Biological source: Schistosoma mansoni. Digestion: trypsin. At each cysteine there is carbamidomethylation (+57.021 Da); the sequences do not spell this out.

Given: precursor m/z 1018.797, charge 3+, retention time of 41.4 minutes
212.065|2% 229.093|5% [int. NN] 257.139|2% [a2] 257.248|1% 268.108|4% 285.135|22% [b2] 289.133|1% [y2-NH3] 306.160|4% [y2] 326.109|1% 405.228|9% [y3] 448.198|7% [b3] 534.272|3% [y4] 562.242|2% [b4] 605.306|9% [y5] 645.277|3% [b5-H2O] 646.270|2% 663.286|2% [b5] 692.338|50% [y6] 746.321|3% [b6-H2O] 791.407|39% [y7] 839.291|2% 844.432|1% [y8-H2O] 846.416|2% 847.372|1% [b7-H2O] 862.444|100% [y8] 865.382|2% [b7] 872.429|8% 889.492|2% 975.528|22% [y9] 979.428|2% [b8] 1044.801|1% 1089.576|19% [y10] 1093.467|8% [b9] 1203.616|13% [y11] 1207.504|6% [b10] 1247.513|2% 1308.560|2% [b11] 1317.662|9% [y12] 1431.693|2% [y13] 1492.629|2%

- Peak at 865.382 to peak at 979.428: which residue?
  Gap 114.046: asparagine (N), residue mass 114.043.

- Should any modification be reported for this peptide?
  No, there is none to report.

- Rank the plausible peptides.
  FHYNTTTNNNTSNNNNNNIAVSAEVMR, 0.99

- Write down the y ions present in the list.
  y2, y3, y4, y5, y6, y7, y8, y9, y10, y11, y12 and y13.